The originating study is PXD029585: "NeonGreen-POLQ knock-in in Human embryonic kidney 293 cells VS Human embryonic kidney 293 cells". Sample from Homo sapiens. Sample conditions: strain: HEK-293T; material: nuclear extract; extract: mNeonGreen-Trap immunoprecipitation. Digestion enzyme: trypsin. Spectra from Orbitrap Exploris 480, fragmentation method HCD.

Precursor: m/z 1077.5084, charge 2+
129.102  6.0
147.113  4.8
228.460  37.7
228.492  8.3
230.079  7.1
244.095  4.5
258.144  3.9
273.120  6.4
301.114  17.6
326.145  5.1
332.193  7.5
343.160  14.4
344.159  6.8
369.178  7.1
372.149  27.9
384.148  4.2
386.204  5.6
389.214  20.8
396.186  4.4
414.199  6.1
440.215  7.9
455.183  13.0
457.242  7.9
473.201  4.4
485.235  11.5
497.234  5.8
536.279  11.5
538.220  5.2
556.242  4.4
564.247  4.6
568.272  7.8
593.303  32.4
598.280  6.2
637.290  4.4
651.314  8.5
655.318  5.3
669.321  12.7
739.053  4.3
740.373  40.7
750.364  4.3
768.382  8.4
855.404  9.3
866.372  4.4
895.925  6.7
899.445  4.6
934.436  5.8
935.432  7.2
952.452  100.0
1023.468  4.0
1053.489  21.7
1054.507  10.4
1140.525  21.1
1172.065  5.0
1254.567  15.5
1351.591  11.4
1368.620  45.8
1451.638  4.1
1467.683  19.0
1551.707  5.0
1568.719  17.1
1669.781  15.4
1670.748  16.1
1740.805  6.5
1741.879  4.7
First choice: IGGDAATTVNNSTPDFGFGGQK [0.99]
Modified residues: none | Chemical formula: C92H140N26O34 | Calculated monoisotopic mass: 2153.0025 Da | Taxon: Homo sapiens | Neutral mass: 2153.002 Da | Residues the ladder does not order: I1-D4, G20-Q21
Fragment matches:
129.102  6.0 y1-H2O
147.113  4.8 y1
228.460  37.7 unassigned
228.492  8.3 unassigned
230.079  7.1 internal GGD
244.095  4.5 unassigned
258.144  3.9 y2-NH3
273.120  6.4 unassigned
301.114  17.6 internal GGDA
326.145  5.1 unassigned
332.193  7.5 y3
343.160  14.4 b4
344.159  6.8 unassigned
369.178  7.1 unassigned
372.149  27.9 unassigned
384.148  4.2 unassigned
386.204  5.6 a5
389.214  20.8 y4
396.186  4.4 b5-H2O
414.199  6.1 b5
440.215  7.9 unassigned
455.183  13.0 unassigned
457.242  7.9 a6
473.201  4.4 unassigned
485.235  11.5 b6
497.234  5.8 unassigned
536.279  11.5 y5
538.220  5.2 unassigned
556.242  4.4 unassigned
564.247  4.6 internal PDFGF
568.272  7.8 b7-H2O
593.303  32.4 y6
598.280  6.2 unassigned
637.290  4.4 unassigned
651.314  8.5 unassigned
655.318  5.3 unassigned
669.321  12.7 b8-H2O
739.053  4.3 unassigned
740.373  40.7 y7
750.364  4.3 unassigned
768.382  8.4 b9-H2O
855.404  9.3 y8
866.372  4.4 unassigned
895.925  6.7 unassigned
899.445  4.6 unassigned
934.436  5.8 y9-H2O
935.432  7.2 y9-NH3
952.452  100.0 y9
1023.468  4.0 unassigned
1053.489  21.7 y10
1054.507  10.4 unassigned
1140.525  21.1 y11
1172.065  5.0 unassigned
1254.567  15.5 y12
1351.591  11.4 y13-NH3
1368.620  45.8 y13
1451.638  4.1 unassigned
1467.683  19.0 y14
1551.707  5.0 y15-NH3
1568.719  17.1 y15
1669.781  15.4 y16
1670.748  16.1 unassigned
1740.805  6.5 y17
1741.879  4.7 unassigned